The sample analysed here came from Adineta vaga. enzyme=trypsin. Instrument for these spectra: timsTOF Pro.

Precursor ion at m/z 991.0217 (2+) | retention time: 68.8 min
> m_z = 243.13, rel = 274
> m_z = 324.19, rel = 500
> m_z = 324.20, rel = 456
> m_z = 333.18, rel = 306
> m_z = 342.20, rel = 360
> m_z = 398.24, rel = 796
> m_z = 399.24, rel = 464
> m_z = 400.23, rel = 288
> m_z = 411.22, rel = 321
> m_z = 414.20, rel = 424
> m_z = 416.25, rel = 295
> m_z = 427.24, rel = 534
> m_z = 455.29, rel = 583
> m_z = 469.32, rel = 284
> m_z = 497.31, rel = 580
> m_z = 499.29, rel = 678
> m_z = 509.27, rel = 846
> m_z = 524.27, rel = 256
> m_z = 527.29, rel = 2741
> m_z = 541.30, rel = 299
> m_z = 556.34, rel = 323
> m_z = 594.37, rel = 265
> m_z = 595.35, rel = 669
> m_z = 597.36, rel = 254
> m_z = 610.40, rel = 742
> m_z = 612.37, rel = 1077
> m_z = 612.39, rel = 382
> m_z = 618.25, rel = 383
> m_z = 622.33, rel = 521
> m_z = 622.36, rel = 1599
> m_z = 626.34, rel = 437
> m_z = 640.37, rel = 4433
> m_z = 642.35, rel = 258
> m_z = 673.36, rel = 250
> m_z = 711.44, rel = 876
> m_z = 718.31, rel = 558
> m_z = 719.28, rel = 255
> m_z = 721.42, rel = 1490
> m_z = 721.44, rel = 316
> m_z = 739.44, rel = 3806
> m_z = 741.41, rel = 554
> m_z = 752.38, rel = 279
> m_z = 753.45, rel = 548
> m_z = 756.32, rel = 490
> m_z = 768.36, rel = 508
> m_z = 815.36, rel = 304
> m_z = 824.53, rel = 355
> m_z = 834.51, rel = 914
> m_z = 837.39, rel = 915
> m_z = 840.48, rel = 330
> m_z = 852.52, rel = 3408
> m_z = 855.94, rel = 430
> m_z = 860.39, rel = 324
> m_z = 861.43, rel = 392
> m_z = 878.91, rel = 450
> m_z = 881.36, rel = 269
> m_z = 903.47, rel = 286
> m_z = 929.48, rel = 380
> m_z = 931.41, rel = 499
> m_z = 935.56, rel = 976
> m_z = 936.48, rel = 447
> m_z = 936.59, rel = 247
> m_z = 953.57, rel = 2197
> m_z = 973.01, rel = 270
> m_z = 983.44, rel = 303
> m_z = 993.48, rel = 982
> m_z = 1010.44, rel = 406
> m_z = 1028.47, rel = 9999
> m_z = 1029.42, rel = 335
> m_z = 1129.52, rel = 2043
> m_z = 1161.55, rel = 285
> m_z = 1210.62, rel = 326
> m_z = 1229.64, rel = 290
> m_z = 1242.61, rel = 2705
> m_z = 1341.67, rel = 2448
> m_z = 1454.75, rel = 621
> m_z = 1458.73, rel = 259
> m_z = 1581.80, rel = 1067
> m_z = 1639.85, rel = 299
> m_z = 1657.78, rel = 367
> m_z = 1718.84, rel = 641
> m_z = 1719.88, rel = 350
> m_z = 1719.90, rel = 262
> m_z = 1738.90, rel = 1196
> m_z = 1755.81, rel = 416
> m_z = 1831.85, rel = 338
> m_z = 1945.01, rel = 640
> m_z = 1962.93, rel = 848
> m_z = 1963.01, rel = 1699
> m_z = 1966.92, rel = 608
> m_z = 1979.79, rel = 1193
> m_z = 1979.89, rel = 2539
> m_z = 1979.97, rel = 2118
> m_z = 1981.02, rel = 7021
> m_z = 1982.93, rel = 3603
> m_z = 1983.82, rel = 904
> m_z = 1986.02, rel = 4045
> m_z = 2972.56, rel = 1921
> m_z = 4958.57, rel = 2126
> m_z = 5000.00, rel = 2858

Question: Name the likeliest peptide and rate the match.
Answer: ELVGQIVLTPYNNETYK [firm]

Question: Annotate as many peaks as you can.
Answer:
1028.47,y8
1981.02,precursor
640.37,b6
739.44,b7
852.52,b8
527.29,b5
1242.61,y10
1341.67,y11
953.57,b9
1129.52,y9
622.36,b6-18
721.42,b7-18
1738.90,y15
612.37,a6
935.56,b9-18
834.51,b8-18
711.44,a7
509.27,b5-18
398.24,int LVGQ
499.29,a5
1454.75,y12
768.36,y6
931.41,y7
324.20,b3-18
1010.44,y8-18
861.43,y15-17^2
618.25,int PYNNE
342.20,b3
824.53,a8
411.22,y3
1639.85,y14
243.13,b2